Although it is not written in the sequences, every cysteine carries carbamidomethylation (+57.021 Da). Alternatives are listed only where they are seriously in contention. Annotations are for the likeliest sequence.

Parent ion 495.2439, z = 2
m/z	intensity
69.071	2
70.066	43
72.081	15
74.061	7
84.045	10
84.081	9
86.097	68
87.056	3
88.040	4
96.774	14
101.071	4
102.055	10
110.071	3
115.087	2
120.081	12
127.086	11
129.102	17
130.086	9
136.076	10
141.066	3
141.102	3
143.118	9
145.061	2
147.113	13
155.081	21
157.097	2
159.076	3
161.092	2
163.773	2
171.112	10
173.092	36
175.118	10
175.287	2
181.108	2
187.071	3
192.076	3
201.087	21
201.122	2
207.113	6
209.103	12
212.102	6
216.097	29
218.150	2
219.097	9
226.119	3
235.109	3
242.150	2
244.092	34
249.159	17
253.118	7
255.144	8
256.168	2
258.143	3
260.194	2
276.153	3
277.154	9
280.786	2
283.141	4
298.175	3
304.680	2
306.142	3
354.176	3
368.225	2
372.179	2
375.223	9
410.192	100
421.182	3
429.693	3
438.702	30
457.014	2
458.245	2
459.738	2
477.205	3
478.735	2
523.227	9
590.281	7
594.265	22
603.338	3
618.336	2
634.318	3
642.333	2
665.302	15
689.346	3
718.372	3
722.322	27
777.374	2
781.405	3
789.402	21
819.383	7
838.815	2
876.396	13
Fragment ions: 175.12 is y1 +R, 523.23 is y4 +CTS, 594.27 is y5 +A, 665.30 is y6 +A, 722.32 is y7 +G, 819.38 is y8 +P, 410.19 is y8^2, 876.40 is y9 +G, 438.70 is y9^2, 171.11 is b2 +IG, 429.69 is y9-H2O^2, 143.12 is a2, 127.09 is int(GP-CO), 155.08 is int(GP), 212.10 is int(GPG), 226.12 is int(PGA), 283.14 is int(GPGA), 70.07 is imm. P, 74.06 is imm. T, 86.10 is imm. L/I
First choice: IGPGAACTSR
Match confidence: secure
Modified residues: only the fixed ones; Cleavages seen: 7 of 9; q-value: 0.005; Measured neutral mass: 988.473 Da; Specificity: one end was not made by the enzyme; Residues whose order the peaks leave open: C7-S9

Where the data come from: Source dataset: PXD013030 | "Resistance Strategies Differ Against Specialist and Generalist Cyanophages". The sample: organism: Synechococcus; treatment: cyanophage infection. The digesting enzyme was trypsin. Run on Q Exactive, fragmented with HCD.